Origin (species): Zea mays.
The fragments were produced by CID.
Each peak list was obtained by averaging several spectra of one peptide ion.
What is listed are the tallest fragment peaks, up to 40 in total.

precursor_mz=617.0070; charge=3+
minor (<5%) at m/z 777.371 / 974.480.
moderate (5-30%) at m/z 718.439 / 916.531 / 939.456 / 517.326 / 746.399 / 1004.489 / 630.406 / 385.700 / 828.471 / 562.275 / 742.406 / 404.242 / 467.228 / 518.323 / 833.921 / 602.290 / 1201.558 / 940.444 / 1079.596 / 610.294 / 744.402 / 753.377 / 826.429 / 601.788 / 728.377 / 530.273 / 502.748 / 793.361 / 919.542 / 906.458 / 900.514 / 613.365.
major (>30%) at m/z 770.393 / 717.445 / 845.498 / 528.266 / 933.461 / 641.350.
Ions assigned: b6 770.393, y7 717.445, y8 845.498, b4 528.266, b7 933.461, b5 641.350, y7 M+1 718.439, y9 916.531, y5 517.326, b8 1004.489, y6 630.406, b6^2 385.700, y8-17 828.471, a6 742.406, y4 404.242, b7^2 467.228, y5 M+1 518.323, b10-17^2 M+1 602.290, b10-18 1201.558, y10 1079.596, b10^2 610.294, b6-17 753.377, b10-17^2 601.788, b8^2 502.748, a5 613.365
Rank 1: REELLEYAQSIISGLK
P(correct): 99%
Modified residues: none; Matched intensity: 81%; Backbone bonds with an ion: 9 of 15; Order not shown by the fragments: R1-L4, S13-K16